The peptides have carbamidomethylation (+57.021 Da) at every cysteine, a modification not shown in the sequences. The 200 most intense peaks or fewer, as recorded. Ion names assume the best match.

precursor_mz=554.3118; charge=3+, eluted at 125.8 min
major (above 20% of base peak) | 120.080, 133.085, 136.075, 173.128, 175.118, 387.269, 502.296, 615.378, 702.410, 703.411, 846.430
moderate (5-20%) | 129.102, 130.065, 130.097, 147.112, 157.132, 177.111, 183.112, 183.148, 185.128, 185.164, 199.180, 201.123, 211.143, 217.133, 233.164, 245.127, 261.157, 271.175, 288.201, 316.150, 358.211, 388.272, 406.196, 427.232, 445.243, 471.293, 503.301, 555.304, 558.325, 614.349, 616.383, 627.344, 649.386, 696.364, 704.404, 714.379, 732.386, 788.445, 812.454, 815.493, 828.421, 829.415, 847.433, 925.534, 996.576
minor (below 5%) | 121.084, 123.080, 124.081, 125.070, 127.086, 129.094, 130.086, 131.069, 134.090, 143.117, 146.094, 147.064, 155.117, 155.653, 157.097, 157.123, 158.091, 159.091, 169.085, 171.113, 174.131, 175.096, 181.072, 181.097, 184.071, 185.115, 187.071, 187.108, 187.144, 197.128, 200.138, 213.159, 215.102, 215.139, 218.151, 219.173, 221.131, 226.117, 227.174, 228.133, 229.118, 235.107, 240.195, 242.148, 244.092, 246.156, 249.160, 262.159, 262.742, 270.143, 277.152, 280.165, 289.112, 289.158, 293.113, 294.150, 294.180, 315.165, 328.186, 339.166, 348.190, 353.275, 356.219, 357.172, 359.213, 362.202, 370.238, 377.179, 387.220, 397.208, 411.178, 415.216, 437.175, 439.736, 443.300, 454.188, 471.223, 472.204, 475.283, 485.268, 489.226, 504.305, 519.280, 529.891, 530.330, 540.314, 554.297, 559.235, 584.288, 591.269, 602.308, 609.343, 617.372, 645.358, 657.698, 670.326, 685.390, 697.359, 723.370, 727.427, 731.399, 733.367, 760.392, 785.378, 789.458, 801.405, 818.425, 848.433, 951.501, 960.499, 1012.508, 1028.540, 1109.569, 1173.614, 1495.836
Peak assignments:
175.118  y1 +R
288.201  y2 +L
387.269  y3 +V
502.296  y4 +D
615.378  y5 +L
702.410  y6 +S
815.493  y7 +L
211.143  b2 +LP
358.211  b3 +F
471.293  b4 +L
558.325  b5 +S
645.358  b6 +S
732.386  b7 +S
846.430  b8 +N
158.091  y1-NH3
271.175  y2-NH3
370.238  y3-NH3
485.268  y4-NH3
685.390  y6-NH3
1173.614  y11-NH3
540.314  b5-H2O
627.344  b6-H2O
714.379  b7-H2O
828.421  b8-H2O
1028.540  b10-H2O
183.148  a2
443.300  a4
530.330  a5
173.128  internal-LS-CO
183.112  internal-LS-H2O
185.164  internal-VL-CO
187.108  internal-DV-CO
200.138  internal-NL-CO
201.123  internal-LS
213.159  internal-VL
215.102  internal-DV
217.133  internal-PF-CO
228.133  internal-NL
229.118  internal-LD
233.164  internal-FL-CO
245.127  internal-PF
261.157  internal-FL
289.112  internal-SSN
315.165  internal-SNL
316.150  internal-SLD
328.186  internal-LDV
348.190  internal-FLS
415.216  internal-SLDV
445.243  internal-PFLS
120.080  imm(F)
121.084  imm(F) isotope
174.131  internal-LS-CO isotope
262.159  internal-FL isotope
359.213  b3 isotope
388.272  y3 isotope
503.301  y4 isotope
504.305  y4 2nd isotope
616.383  y5 isotope
703.411  y6 isotope
847.433  b8 isotope
848.433  b8 2nd isotope
Top candidate: LPFLSSSNLSLDVLR (confidence 98%)
Formula: C75H125N19O23
Precursor error: -3.6 ppm
Cleavages seen: 13 of 14
Protein's organism: Homo sapiens
Neutral mass: 1659.914 Da
Order taken from the database: L1-P2

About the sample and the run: The sample analysed here came from Homo sapiens. Conditions of this sample: run type: fraction series; strain: HEK293; material: cells; dose: 1 mg peptide; fraction: 03. Proteolysis was carried out with trypsin. These are HCD spectra.